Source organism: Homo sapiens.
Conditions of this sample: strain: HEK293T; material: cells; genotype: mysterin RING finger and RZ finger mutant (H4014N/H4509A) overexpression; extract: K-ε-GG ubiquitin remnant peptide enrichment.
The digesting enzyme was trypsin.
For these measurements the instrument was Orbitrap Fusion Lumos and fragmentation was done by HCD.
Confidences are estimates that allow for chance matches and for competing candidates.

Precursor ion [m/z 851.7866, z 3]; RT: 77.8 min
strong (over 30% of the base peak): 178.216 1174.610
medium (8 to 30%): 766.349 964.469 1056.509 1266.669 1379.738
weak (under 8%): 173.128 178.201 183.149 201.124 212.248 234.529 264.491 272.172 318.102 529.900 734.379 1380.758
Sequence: VTGNFK[GG]HASPILPITEFSDIPR
Posterior probability: 90%
Elemental formula: C116H181N31O34 | Theoretical neutral mass: 2552.3387 Da | Explained intensity: 48% | Bonds covered: 7 of 21 | Source protein: Lamina-associated polypeptide 2, isoforms beta/gamma (TMPO, P42167) | Position in protein: 298-319 | Species: Homo sapiens
Peak annotations: 272.172 (y2), 734.379 (y6), 964.469 (y8), 1174.610 (y10), 201.124 (b2), 1056.509 (b9), 1266.669 (b11), 1379.738 (b12), 173.128 (a2)